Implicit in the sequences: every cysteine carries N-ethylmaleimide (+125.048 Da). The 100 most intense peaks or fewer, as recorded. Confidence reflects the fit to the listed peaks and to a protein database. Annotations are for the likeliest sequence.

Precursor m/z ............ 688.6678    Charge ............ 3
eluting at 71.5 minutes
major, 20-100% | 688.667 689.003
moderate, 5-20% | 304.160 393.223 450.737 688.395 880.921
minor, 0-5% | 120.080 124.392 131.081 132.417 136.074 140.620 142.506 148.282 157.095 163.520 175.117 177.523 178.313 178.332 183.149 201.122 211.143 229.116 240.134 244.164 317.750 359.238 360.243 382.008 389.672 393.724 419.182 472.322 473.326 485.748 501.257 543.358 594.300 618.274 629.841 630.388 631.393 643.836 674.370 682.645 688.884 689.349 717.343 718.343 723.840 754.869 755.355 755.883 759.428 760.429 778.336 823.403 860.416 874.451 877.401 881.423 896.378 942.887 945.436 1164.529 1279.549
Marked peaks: 175.117 is y1+ +R, 304.160 is y2+ +E, 419.182 is y3+ +D, 778.336 is y6+ +PFD, 389.672 is y6++, 877.401 is y7+ +V, 1164.529 is y9+ +TW, 1279.549 is y10+ +D, 393.223 is b6++, 450.737 is b7++ +D, 501.257 is b8++ +T, 594.300 is b9++ +W, 643.836 is b10++ +V, 823.403 is b13++ +PFD, 880.921 is b14++ +D, 945.436 is b15++ +E, 688.667 is precursor+++, 183.149 is PL-CO internal, 201.122 is LD-CO internal, 211.143 is PL internal, 229.116 is LD internal, 120.080 is F immonium, 393.724 is b6++ M+1, 689.003 is precursor+++ M+1, 881.423 is b14++ M+1
Top candidate: RRFPLDDTWVPFDDER
How sure: 0.99
Calculated mass: 2062.9861 Da | Bond coverage: 8 of 15 | Observed mass: 2062.982 Da

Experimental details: The study covers Yarrowia lipolytica and Rhodotorula toruloides. Sample conditions: strain: IFO0880; material: cells; method: label-free data-dependent acquisition, Orbitrap Fusion Lumos. Proteolytic enzyme: trypsin. The fragmentation method was HCD.